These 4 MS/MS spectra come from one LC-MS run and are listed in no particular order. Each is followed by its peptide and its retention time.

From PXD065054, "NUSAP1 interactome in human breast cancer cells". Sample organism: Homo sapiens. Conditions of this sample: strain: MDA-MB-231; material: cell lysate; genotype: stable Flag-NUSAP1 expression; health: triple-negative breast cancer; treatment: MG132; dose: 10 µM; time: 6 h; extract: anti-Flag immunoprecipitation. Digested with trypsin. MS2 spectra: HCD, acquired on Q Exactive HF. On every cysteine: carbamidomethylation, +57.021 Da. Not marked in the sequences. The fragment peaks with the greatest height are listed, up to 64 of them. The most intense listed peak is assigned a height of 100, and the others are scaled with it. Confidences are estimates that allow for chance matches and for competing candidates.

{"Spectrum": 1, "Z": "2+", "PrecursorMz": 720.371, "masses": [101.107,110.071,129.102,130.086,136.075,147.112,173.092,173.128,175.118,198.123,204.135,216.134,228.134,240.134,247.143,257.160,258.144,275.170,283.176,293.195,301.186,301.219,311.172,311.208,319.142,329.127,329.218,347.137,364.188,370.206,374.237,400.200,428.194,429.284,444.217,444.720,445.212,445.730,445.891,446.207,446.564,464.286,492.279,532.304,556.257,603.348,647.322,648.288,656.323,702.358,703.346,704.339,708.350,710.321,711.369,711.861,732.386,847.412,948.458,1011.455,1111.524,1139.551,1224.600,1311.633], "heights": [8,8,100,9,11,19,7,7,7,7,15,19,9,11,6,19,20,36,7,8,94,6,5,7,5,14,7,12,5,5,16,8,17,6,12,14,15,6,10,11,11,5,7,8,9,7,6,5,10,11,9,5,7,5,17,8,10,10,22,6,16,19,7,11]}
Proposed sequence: KSLYTDESSKPGK (firm)
Ions assigned:
129.102: y1-H2O
301.186: y3
948.458: y9
147.112: y1
216.134: b2
1139.551: b10
711.369: p-H2O^2
1111.524: y10
204.135: y2
136.075: Y immonium
1311.633: y12
732.386: y7
847.412: y8
656.323: y12^2
556.257: y10^2
130.086: y1-NH3
711.861: p-NH3^2
101.107: a1
283.176: y3-H2O
1224.600: y11
329.218: b3
492.279: b4
198.123: b2-H2O
603.348: y6
708.350: b6
311.208: b3-H2O
429.284: y4
647.322: b12^2
301.219: a3
1011.455: b9
370.206: internal SKPG
364.188: internal SLY
464.286: a4
Retention time: 5.9 min

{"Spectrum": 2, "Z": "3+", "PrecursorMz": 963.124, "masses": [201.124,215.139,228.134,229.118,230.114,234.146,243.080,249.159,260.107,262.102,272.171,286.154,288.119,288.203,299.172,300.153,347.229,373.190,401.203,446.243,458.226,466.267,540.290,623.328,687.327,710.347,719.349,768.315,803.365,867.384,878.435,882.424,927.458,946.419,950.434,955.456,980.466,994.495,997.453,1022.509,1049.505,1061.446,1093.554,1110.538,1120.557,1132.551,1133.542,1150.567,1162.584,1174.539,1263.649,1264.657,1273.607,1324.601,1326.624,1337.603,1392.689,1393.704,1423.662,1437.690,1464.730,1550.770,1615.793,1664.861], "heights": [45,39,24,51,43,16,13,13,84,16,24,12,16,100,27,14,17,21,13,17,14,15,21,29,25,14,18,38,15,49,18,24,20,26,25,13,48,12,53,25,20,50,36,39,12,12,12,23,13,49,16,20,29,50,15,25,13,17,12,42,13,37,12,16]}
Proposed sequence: VEESGEHVILGTGELYLDCVM(ox)HDLR (firm)
Ions assigned:
288.203: y2
260.107: internal CV
997.453: y8-CH4SO
229.118: b2
1061.446: y8
867.384: b8
1174.539: y9
980.466: b9
201.124: a2
1437.690: b14
1110.538: y9-CH4SO
768.315: b7
1550.770: b15
1093.554: b10
1273.607: y10-CH4SO
623.328: y5-CH4SO
946.419: y7
1337.603: y10
687.327: y5
882.424: y7-CH4SO
1150.567: b11
540.290: y4
719.349: b14^2
288.119: internal TGE
710.347: b14-H2O^2
401.203: internal TGEL
1120.557: y19-NH3^2
1132.551: b11-H2O
Retention time: 20.6 min

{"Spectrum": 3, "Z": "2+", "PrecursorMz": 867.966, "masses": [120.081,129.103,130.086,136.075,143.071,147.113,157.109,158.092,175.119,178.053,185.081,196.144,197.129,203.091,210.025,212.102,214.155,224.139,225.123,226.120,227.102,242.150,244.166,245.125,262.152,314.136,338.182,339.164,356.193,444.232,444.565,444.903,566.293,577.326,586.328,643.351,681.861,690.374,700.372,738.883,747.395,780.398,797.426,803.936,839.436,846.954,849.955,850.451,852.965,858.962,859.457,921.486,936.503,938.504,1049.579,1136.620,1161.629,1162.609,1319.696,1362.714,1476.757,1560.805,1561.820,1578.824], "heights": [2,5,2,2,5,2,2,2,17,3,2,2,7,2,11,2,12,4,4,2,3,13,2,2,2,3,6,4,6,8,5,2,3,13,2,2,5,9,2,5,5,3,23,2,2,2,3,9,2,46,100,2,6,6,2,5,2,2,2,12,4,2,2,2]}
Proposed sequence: QLNPESIRPGGPGGLSR (firm)
Ions assigned:
859.457: p-NH3^2
858.962: p-H2O^2
797.426: y9
175.119: y1
242.150: b2
577.326: y12^2
214.155: a2
1362.714: y14-NH3
690.374: y14^2
356.193: b3
936.503: y10-NH3
338.182: b3-H2O
938.504: b8
681.861: y14-NH3^2
1136.620: y12-NH3
747.395: y15^2
738.883: y15-NH3^2
224.139: b2-H2O
225.123: b2-NH3
1476.757: y15-NH3
339.164: b3-NH3
780.398: y9-NH3
566.293: b11-H2O^2
314.136: internal PES
227.102: internal PE
921.486: b8-NH3
586.328: y6
262.152: y2
212.102: internal NP
1561.820: b16 iso1
245.125: y2-NH3
1049.579: y11-NH3
643.351: y7
1560.805: b16
157.109: y1-H2O
158.092: y1-NH3
803.936: y16^2
700.372: y8
Retention time: 12.5 min

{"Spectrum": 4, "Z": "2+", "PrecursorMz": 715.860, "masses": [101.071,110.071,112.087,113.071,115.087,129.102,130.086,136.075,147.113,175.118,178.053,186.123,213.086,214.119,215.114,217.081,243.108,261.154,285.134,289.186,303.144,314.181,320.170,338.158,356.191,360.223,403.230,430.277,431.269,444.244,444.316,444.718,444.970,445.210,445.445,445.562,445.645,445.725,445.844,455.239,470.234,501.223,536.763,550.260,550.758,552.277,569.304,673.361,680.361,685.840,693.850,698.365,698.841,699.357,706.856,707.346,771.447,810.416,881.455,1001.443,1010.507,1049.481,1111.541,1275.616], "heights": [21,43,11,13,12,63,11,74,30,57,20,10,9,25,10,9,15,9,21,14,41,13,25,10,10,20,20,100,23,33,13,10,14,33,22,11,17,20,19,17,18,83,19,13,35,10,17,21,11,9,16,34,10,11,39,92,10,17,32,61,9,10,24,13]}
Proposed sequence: YRTEAHQDVVGR (firm)
Ions assigned:
430.277: y4
707.346: p-NH3^2
501.223: b8^2
136.075: Y immonium
1001.443: b8
175.118: y1
110.071: H immonium
303.144: b2-NH3
706.856: p-H2O^2
550.758: b9^2
881.455: y8
320.170: b2
1111.541: y10
673.361: y6
101.071: Q immonium
810.416: y7
550.260: b4
314.181: y3-NH3
112.087: R-NH3 immonium
215.114: y2-NH3
1010.507: y9
Retention time: 5.9 min